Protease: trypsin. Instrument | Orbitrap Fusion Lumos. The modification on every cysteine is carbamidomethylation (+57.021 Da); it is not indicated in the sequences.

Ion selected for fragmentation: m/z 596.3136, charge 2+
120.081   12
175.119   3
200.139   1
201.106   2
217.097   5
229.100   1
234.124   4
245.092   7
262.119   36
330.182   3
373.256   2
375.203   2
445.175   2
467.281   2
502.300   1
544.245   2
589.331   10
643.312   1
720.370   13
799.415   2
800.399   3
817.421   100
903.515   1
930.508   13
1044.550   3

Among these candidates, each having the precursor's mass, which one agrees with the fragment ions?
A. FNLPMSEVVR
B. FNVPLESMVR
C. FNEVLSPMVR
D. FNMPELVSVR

Candidate A, FNLPMSEVVR.

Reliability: 0.99
Peaks accounted for: y7+ (817.42), b2+ (262.12), y8+ (930.51), y6+ (720.37), F immonium (120.08), y5+ (589.33), b2-NH3+ (245.09), a2+ (234.12), y1+ (175.12), y9+ (1044.55), y7-NH3+ (800.40), y7-H2O+ (799.42), internal PMSEV (544.25), y3+ (373.26), internal PMSE (445.18), b3+ (375.20), internal PM-CO (201.11), y4+ (502.30), internal PM (229.10), internal PMSEVV (643.31)